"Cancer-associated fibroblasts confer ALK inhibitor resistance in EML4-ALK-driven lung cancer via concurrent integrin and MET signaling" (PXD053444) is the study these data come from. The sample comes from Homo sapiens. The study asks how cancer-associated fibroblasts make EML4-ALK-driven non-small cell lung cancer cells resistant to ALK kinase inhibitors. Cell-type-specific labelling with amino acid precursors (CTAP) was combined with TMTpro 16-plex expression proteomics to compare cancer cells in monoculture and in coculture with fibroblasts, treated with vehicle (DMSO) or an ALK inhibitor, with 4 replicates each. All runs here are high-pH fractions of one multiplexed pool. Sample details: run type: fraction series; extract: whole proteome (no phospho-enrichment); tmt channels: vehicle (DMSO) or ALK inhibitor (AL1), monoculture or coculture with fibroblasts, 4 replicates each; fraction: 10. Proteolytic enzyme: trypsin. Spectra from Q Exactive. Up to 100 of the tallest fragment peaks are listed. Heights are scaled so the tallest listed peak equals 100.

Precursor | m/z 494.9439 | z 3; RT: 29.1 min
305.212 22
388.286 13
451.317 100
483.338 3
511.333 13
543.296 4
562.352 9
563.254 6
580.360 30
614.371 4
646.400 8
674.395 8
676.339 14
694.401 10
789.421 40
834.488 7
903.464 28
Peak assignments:
451.317 → y_1 +K[TMTpro]
580.360 → y_2 +E
694.401 → y_3 +N
511.333 → b_4
674.395 → b_5 +Y
789.421 → b_6 +D
903.464 → b_7 +N
562.352 → y_2-H2O
483.338 → a_4
646.400 → a_5
563.254 → internal-RQYD
305.212 → tag ion
Matches: {"LLRQYDNEK[TMTpro]": "very high"}
Mods: a TMTpro tag on K9; Formula: C59[13C]7H108N16[15N]2O20; Backbone bonds with an ion: 5 of 8; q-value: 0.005; Residues whose order the peaks leave open: L1-Q4